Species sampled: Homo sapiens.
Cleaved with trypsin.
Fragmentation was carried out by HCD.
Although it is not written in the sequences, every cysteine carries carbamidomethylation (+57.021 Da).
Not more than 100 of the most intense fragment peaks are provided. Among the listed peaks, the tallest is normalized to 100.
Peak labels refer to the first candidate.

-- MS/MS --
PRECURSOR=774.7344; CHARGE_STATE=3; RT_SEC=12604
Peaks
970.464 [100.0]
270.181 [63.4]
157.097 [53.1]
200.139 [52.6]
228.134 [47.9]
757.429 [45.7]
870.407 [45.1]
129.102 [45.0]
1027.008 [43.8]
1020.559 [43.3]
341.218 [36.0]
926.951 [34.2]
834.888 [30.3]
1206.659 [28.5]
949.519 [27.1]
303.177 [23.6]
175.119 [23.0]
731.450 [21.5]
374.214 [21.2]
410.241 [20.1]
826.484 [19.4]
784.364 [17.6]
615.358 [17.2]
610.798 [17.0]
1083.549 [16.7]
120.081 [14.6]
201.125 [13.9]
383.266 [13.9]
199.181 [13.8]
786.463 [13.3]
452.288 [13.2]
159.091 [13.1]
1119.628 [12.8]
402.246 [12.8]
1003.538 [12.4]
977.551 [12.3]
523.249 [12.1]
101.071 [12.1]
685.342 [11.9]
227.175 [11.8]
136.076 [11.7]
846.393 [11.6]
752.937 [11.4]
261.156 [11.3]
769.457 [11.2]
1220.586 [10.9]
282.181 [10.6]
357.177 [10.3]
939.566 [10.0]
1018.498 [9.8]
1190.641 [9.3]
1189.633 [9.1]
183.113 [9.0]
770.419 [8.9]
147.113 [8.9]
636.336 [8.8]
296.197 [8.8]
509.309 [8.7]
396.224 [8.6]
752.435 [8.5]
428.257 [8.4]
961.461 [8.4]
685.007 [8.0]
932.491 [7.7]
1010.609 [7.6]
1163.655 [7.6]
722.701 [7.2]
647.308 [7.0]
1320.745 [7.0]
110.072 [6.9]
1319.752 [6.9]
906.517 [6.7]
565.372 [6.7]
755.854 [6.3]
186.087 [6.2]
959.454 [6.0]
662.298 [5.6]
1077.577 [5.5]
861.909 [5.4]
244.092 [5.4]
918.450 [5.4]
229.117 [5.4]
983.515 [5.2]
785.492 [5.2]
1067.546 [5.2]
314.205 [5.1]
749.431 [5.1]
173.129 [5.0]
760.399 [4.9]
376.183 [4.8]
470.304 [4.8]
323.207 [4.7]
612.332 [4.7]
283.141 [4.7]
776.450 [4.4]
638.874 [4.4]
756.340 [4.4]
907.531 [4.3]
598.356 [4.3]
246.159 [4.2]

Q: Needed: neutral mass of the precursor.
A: Evaluating 3 × (m/z − 1.00728) gives 2321.181 Da.

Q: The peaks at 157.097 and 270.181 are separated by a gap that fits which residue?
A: The residue matching the gap of 113.084 is leucine or isoleucine (L/I), residue mass 113.084.

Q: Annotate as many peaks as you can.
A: y1 +R at 175.12, y2 +A at 246.16, y3 +Q at 374.21, y9 at 959.45, y13²⁺ at 755.85, y14²⁺ +G at 784.36, y15²⁺ +T at 834.89, y16²⁺ +A at 870.41, y17²⁺ +L at 926.95, y18²⁺ +S at 970.46, y18³⁺ at 647.31, y19²⁺ +I at 1027.01, y19³⁺ at 685.01, y20²⁺ +L at 1083.55, y20³⁺ at 722.70, b1 +[Carbamyl]-I at 157.10, b2 +L at 270.18, b3 +I at 383.27, y18-H2O²⁺ at 961.46, y19-NH3²⁺ at 1018.50, b4-H2O at 452.29, b5-H2O at 565.37, a1 at 129.10, int(EGG) at 244.09, int(LIS-H2O) at 296.20, int(LIS) at 314.21, int(ENL) at 357.18, immonium Q at 101.07, immonium H at 110.07, y19³⁺ iso1 at 685.34

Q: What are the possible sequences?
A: [Carbamyl]-ILISLATGHREEGGENLDQAR 99%